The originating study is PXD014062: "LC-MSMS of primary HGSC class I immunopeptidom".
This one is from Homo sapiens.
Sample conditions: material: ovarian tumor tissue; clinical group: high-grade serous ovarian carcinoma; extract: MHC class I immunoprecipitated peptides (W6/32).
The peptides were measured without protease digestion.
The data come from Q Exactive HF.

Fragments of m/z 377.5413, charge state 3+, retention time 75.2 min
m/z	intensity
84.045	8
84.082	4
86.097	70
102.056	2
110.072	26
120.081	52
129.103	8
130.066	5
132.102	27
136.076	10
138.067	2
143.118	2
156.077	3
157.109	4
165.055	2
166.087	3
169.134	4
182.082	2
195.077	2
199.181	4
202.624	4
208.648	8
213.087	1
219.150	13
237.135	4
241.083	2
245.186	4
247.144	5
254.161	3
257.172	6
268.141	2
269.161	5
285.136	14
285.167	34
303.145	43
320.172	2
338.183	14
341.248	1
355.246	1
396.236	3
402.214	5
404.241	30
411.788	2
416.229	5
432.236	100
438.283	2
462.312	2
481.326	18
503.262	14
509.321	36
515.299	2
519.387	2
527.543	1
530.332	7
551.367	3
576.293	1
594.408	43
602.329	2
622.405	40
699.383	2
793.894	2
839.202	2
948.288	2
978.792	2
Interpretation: RQFPVTVHF - confident, 99%
Modified residues: none | Formula: C54H79N15O12 | Theoretical neutral mass: 1129.6033 Da | Matched intensity: 49% | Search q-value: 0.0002 | Protein match: Probable ATP-dependent RNA helicase DHX37 (DHX37, Q8IY37) | Location: 435-443 | Organism: Homo sapiens | Observed mass: 1129.602 Da | Residues the ladder does not order: R1-Q2
What each peak is: 84.045 Imm-Q-NH3 | 110.072 Imm-H | 120.081 Imm-F | 166.087 y1 | 237.135 int VH | 257.172 a2 | 268.141 b2-NH3 | 285.136 y2-H2O | 285.167 b2 | 303.145 y2 | 320.172 int TVH-H2O | 338.183 int TVH | 402.214 y3 | 404.241 a3 | 432.236 b3 | 503.262 y4 | 602.329 y5 | 699.383 y6